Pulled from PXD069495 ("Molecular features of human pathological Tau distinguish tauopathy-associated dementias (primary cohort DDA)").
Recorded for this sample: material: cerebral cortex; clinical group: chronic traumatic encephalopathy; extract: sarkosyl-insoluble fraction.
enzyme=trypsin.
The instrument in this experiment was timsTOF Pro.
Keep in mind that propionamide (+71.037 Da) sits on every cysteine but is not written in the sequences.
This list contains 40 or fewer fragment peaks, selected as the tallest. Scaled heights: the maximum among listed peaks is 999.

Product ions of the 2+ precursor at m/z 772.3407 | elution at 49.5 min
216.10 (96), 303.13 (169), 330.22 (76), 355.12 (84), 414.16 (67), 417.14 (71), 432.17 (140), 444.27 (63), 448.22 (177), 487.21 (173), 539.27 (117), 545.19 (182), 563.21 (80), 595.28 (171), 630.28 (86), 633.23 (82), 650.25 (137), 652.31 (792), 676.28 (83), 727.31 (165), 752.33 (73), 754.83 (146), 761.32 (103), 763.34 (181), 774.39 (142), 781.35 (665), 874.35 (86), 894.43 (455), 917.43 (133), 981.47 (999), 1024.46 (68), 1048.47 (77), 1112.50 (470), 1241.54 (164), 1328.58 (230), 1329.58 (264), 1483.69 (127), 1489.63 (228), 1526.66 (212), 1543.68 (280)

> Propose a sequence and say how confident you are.
SQSEMSLEGFSEGR
Posterior probability: 0.99
Not ruled out: none

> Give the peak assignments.
b2 (216.10); b3 (303.13); b4-H2O (414.16); b4 (432.17); y4 (448.22); b5 (563.21); y5 (595.28); b6-NH3 (633.23); b6 (650.25); y6 (652.31); b7 (763.34); y7 (781.35); y8 (894.43); y9 (981.47); y10 (1112.50); y11 (1241.54); y12 (1328.58); y12 13C (1329.58)